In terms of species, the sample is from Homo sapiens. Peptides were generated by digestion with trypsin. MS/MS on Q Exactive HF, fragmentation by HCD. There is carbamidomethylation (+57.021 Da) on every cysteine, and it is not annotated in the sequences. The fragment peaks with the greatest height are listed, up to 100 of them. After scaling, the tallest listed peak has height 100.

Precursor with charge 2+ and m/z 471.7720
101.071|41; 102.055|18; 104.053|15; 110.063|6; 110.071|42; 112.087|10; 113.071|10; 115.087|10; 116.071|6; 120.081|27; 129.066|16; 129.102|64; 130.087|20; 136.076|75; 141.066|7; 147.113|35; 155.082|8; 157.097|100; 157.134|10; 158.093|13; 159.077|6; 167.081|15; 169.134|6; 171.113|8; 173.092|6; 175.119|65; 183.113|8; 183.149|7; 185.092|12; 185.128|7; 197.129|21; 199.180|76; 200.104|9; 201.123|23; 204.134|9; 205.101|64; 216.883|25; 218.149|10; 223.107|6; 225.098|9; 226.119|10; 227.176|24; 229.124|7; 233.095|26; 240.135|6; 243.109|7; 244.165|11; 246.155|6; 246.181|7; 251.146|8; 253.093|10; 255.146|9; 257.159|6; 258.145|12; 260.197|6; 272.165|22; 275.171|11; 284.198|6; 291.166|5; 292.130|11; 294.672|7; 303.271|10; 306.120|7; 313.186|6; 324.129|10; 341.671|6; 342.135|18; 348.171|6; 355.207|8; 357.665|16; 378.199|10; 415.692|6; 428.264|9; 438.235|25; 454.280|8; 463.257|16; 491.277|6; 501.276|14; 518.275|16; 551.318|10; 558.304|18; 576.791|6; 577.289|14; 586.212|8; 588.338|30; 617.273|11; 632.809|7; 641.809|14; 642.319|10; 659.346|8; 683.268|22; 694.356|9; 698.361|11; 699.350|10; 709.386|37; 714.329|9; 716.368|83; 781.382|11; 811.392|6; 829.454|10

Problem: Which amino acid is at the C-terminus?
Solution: Residue: arginine (R).

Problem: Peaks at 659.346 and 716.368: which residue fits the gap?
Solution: The step is 57.022; glycine (G) has residue mass 57.021 and matches it.

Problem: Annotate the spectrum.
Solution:
112.09	imm. R-NH3
158.09	y1-NH3
175.12	y1
199.18	a2
227.18	b2
251.15	y5++
284.20	b3
463.26	parent-NH3++
501.28	y5
558.30	y6
642.32	y7-NH3
659.35	y7
698.36	y8-H2O
699.35	y8-NH3
716.37	y8
829.45	y9

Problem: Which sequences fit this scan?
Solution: LLGTGPTAGR, confident

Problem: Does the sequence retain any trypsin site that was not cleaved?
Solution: It has none.